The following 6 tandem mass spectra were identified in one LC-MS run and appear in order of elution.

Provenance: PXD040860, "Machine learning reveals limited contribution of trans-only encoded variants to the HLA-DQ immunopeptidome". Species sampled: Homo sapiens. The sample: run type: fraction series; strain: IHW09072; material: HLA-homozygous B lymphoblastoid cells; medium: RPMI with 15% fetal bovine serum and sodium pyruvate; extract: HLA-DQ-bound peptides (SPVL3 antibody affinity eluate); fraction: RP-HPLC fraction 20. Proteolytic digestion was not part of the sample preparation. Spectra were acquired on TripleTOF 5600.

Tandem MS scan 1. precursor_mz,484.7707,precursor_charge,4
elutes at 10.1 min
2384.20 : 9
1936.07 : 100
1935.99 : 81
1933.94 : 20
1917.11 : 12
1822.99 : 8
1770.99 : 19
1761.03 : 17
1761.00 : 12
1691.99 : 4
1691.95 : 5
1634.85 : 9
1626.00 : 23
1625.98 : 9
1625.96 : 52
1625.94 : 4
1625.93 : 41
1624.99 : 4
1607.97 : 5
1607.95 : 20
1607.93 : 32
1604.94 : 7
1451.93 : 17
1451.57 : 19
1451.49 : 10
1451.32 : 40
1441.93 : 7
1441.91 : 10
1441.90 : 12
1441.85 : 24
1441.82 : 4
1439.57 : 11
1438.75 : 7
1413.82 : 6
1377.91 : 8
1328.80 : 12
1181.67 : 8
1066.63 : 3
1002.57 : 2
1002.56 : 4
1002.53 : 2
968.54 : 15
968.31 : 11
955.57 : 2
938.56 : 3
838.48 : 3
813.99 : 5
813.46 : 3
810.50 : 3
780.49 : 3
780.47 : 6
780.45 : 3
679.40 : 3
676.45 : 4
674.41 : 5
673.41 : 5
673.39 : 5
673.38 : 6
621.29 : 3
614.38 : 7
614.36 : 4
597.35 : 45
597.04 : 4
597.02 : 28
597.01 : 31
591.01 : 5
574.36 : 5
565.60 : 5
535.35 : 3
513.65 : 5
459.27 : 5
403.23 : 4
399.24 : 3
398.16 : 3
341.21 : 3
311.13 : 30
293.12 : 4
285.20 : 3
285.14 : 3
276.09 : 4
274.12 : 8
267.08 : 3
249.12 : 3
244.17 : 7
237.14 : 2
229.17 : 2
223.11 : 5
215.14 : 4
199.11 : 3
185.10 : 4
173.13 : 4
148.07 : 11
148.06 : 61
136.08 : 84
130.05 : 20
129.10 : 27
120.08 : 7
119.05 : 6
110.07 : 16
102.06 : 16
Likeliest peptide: KRNSKM[+15.9949]LQKVVLPSYE, probability 99%
Chemical formula: C85H146N24O25S | Cleavages seen: 9 of 15 | Neutral mass: 1935.054 Da
Assigned peaks: y(1) = 148.06 | y(2) = 311.13 | y(3) = 398.16 | b(2) = 285.20 | b(3) = 399.24 | b(5) = 614.38 | b(8) = 1002.56 | b(11) = 1328.80 | b(12) = 1441.85 | b(13)^3+ = 513.65 | b(14) = 1625.96 | b(14)^2+ = 813.46 | b(15)^3+ = 597.01 | y(1)-H2O = 130.05 | y(2)-H2O = 293.12 | y(8)-NH3^2+ = 459.27 | y(14)-NH3 = 1634.85 | b(5)-NH3 = 597.35 | b(7)-CH4SO = 810.50 | b(8)-CH4SO = 938.56 | b(14)-H2O = 1607.95 | b(15)-H2O = 1770.99 | precursor^2+ = 968.54 | precursor = 1936.07 | imm(E) = 102.06 | imm(Y) = 136.08

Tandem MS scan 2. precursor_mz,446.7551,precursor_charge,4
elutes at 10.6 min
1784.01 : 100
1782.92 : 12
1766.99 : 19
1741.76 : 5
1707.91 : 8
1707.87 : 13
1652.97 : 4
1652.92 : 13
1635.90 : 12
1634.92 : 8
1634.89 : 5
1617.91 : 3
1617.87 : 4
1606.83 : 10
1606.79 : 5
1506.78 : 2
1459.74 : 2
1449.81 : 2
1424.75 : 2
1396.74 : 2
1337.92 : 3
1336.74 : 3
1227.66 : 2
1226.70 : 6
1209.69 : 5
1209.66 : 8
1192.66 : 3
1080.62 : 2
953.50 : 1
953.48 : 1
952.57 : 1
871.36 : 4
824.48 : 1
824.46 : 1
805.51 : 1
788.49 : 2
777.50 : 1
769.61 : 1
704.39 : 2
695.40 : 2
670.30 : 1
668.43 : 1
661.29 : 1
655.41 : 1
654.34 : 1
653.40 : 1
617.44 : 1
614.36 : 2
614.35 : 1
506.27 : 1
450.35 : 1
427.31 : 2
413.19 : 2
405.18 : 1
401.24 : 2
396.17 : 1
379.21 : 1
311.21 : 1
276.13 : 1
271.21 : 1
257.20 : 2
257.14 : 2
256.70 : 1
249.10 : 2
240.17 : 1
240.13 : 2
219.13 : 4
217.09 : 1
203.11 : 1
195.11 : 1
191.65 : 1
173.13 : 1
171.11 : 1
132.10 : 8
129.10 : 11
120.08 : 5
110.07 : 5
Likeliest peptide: KKAVIQHFQEKVESL, probability 99%
Chemical formula: C81H134N22O23 | Cleavages seen: 9 of 14 | Neutral mass: 1782.991 Da
Assigned peaks: y(1) = 132.10 | y(2) = 219.13 | y(6) = 704.39 | b(2) = 257.20 | b(2)^2+ = 129.10 | b(4) = 427.31 | b(6) = 668.43 | b(7) = 805.51 | b(8) = 952.57 | b(9) = 1080.62 | b(10) = 1209.66 | b(14) = 1652.92 | b(2)-NH3 = 240.17 | b(3)-NH3 = 311.21 | b(7)-NH3 = 788.49 | b(10)-NH3 = 1192.66 | b(14)-H2O = 1634.89 | b(14)-NH3 = 1635.90 | a(7) = 777.50 | precursor = 1784.01 | IQH internal = 379.21 | FQE internal = 405.18 | QHF internal = 413.19 | imm(H) = 110.07

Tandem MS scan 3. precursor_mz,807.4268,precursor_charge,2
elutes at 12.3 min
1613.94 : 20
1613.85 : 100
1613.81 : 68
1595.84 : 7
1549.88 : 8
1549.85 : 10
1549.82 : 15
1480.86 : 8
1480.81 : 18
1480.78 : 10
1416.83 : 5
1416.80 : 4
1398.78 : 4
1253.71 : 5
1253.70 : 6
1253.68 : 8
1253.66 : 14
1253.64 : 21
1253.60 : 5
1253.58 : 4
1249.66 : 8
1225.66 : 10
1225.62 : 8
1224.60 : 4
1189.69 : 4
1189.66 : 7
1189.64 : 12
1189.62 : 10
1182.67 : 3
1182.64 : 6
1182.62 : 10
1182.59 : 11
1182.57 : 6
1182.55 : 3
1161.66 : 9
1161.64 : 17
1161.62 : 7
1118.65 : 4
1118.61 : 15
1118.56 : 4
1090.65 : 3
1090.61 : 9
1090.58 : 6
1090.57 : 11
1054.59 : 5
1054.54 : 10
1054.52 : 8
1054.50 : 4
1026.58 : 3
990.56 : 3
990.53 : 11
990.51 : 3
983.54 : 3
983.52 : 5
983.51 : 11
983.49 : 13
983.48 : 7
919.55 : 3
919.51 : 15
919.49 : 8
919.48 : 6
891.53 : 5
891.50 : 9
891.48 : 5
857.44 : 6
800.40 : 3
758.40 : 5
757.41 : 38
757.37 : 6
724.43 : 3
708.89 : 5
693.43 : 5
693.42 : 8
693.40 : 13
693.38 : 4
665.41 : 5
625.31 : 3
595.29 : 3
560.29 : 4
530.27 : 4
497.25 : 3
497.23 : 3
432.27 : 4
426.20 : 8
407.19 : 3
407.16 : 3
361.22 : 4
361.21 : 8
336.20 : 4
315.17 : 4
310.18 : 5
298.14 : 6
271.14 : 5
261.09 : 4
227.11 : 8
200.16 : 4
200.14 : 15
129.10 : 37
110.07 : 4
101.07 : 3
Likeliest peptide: [+42.0106]-AM[+15.9949]LRVQPEAQAKVD, probability 99%
Chemical formula: C68H116N20O23S | Cleavages seen: 8 of 13 | Neutral mass: 1612.839 Da
Assigned peaks: y(3) = 361.21 | y(5) = 560.29 | y(8) = 857.44 | b(2) = 261.09 | b(4) = 530.27 | b(6) = 757.41 | b(8) = 983.49 | b(9) = 1054.54 | b(10) = 1182.59 | b(11) = 1253.64 | b(13) = 1480.81 | b(6)-CH4SO = 693.40 | b(8)-CH4SO = 919.49 | b(9)-CH4SO = 990.53 | b(10)-CH4SO = 1118.61 | b(11)-CH4SO = 1189.64 | b(13)-CH4SO = 1416.80 | a(11) = 1225.62 | precursor = 1613.85 | imm(Q) = 101.07 | b(6) M+1 = 758.40

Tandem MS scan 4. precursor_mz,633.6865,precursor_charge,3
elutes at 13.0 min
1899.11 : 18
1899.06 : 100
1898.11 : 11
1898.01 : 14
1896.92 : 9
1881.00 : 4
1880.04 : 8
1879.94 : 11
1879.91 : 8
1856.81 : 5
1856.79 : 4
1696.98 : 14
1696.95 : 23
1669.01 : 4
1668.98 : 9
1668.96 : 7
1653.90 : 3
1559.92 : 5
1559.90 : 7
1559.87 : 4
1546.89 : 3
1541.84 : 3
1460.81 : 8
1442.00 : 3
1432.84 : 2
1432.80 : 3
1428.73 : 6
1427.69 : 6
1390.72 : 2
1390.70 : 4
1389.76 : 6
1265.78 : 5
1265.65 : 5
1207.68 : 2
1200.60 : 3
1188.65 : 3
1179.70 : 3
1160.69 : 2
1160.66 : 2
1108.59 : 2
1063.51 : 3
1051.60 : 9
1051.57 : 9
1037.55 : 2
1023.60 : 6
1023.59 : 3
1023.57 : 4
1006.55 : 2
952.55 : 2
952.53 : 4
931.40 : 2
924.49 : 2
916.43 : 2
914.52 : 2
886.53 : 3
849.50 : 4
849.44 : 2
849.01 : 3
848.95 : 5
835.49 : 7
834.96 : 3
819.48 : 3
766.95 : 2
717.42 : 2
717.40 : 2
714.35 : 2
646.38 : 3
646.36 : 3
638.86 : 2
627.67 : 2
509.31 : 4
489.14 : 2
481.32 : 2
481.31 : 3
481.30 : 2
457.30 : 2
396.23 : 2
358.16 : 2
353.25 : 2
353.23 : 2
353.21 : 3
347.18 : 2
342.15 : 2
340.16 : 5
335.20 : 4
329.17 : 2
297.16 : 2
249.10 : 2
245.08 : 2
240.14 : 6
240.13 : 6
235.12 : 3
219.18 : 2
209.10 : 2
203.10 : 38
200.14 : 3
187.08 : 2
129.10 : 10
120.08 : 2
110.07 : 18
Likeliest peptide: [-17.0265]-QKIGVHAFQQRLAVHPS, probability 99%
Chemical formula: C86H135N27O22 | Cleavages seen: 10 of 16 | Neutral mass: 1898.038 Da
Assigned peaks: y(2) = 203.10 | y(3) = 340.16 | y(12) = 1390.72 | y(14) = 1546.89 | b(2) = 240.13 | b(3) = 353.21 | b(5) = 509.31 | b(6) = 646.36 | b(7) = 717.40 | b(11)^2+ = 638.86 | b(12) = 1389.76 | b(13) = 1460.81 | b(14) = 1559.87 | b(15) = 1696.95 | b(15)^2+ = 848.95 | b(3)-H2O = 335.20 | b(14)-H2O = 1541.84 | a(5) = 481.31 | a(13) = 1432.80 | a(15) = 1668.96 | precursor-H2O^3+ = 627.67 | imm(H) = 110.07 | imm(F) = 120.08 | b(15)^2+ M+1 = 849.44

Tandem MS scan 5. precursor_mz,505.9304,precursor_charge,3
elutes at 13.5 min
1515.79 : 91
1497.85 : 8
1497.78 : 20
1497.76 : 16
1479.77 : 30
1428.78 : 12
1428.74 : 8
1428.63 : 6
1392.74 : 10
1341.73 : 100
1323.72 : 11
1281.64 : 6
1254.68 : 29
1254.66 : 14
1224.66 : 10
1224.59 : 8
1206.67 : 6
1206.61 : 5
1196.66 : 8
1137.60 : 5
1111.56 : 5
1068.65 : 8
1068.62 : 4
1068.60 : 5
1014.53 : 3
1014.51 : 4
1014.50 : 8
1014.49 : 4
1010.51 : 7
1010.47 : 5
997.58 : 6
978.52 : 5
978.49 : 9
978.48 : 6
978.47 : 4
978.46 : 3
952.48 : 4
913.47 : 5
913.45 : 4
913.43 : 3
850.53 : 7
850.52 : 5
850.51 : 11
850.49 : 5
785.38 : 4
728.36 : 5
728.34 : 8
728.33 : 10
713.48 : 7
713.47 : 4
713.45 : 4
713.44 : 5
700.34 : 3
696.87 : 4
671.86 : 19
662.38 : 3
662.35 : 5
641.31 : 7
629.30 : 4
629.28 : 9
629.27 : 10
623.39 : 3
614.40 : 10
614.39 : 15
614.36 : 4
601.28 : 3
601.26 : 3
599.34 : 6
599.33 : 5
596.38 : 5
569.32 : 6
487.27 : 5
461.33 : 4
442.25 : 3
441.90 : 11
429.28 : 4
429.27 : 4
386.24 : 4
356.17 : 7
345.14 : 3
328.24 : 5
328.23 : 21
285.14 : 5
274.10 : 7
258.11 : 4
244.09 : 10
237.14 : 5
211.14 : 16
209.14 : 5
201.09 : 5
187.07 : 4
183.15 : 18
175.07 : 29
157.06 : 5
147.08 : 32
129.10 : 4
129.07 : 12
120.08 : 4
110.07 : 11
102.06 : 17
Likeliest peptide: SSSGEAFHVGKTPIV, probability 99%
Chemical formula: C67H106N18O22 | Cleavages seen: 11 of 14 | Neutral mass: 1514.769 Da
Assigned peaks: y(3) = 328.23 | y(4) = 429.27 | y(6) = 614.39 | y(7) = 713.45 | y(8) = 850.52 | y(9) = 997.58 | y(10) = 1068.62 | y(11)^2+ = 599.33 | y(12) = 1254.68 | y(13) = 1341.73 | y(14) = 1428.74 | b(2) = 175.07 | y(6)-H2O = 596.38 | y(13)-H2O = 1323.72 | y(13)-H2O^2+ = 662.35 | b(2)-H2O = 157.06 | b(3)-H2O = 244.09 | a(2) = 147.08 | precursor = 1515.79 | GEA internal = 258.11 | SGE internal = 274.10 | SGEA internal = 345.14 | AFH internal = 356.17 | VGKT internal = 386.24 | imm(E) = 102.06 | imm(H) = 110.07 | imm(F) = 120.08

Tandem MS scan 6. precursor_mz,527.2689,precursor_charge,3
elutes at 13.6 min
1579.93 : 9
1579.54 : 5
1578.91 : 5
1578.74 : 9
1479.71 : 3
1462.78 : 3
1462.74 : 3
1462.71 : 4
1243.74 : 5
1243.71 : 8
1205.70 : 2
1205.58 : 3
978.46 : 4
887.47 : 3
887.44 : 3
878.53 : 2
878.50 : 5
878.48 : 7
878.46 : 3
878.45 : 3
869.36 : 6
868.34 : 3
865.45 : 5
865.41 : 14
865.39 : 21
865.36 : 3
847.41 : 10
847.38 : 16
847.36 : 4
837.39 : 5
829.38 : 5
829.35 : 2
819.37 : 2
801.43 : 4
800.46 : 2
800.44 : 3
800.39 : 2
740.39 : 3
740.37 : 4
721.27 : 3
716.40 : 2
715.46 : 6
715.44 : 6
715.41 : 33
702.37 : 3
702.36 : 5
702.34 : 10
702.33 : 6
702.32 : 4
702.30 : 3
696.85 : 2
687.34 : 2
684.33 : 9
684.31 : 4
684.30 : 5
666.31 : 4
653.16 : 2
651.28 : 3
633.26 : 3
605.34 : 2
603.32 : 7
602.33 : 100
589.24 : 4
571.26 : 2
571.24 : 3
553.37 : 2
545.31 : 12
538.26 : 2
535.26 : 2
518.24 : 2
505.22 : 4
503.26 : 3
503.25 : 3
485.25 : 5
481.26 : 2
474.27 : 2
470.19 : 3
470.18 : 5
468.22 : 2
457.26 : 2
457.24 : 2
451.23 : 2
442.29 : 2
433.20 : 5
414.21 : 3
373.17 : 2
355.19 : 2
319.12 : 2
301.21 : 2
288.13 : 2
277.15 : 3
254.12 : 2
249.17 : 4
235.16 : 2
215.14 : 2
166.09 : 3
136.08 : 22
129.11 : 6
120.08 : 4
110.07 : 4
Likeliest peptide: EDKDTLYIGAREAV, probability 99%
Chemical formula: C68H110N18O25 | Cleavages seen: 8 of 13 | Neutral mass: 1578.785 Da
Assigned peaks: y(4) = 474.27 | y(5) = 545.31 | y(6) = 602.33 | y(7) = 715.41 | y(8) = 878.48 | b(3) = 373.17 | b(5) = 589.24 | b(6) = 702.33 | b(7) = 865.39 | b(7)^2+ = 433.20 | b(8) = 978.46 | b(13) = 1462.71 | y(4)-NH3 = 457.24 | b(4)-H2O = 470.19 | b(5)-H2O = 571.24 | b(6)-H2O = 684.31 | b(7)-H2O = 847.38 | b(12)-H2O^2+ = 687.34 | a(7) = 837.39 | TL internal = 215.14 | LY internal = 277.15 | GARE internal = 414.21 | imm(Y) = 136.08 | y(6) M+1 = 603.32